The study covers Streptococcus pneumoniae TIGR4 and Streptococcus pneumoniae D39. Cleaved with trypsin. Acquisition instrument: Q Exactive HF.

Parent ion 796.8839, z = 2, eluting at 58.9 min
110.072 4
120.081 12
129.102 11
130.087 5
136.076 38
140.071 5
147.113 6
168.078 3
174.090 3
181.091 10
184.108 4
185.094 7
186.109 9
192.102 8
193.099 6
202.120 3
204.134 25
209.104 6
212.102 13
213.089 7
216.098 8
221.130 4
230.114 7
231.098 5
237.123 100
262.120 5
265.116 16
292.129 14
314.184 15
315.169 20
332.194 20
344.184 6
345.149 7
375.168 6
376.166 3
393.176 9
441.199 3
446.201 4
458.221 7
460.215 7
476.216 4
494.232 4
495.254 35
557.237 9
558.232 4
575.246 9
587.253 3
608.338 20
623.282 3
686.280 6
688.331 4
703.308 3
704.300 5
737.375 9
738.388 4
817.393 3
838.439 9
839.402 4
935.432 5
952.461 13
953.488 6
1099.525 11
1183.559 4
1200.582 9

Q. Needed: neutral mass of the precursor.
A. 1591.753 Da, where the mass equals 2 times (m/z − 1.00728).

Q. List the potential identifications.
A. TYQTFNTELYQGK
P(correct): 0.99

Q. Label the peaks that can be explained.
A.
* 147.113 = y1
* 204.134 = y2
* 332.194 = y3
* 495.254 = y4
* 608.338 = y5
* 737.375 = y6
* 838.439 = y7
* 952.461 = y8
* 1099.525 = y9
* 1200.582 = y10
* 265.116 = b2
* 393.176 = b3
* 494.232 = b4
* 129.102 = y1-H2O
* 130.087 = y1-NH3
* 314.184 = y3-H2O
* 315.169 = y3-NH3
* 935.432 = y8-NH3
* 1183.559 = y10-NH3
* 375.168 = b3-H2O
* 476.216 = b4-H2O
* 623.282 = b5-H2O
* 237.123 = a2
* 212.102 = QT-H2O internal
* 216.098 = NT internal
* 230.114 = QT internal
* 231.098 = TE internal
* 262.120 = FN internal
* 292.129 = YQ internal
* 458.221 = NTEL internal
* 120.081 = immonium F
* 136.076 = immonium Y

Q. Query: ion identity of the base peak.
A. The signal at m/z 237.123 corresponds to a2, namely the first 2 residues (TY), charge 1+, minus CO.

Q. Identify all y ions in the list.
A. y1, y2, y3, y4, y5, y6, y7, y8, y9 and y10.

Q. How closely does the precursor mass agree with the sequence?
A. Error in ppm: +0.9 (calculated m/z 796.8832).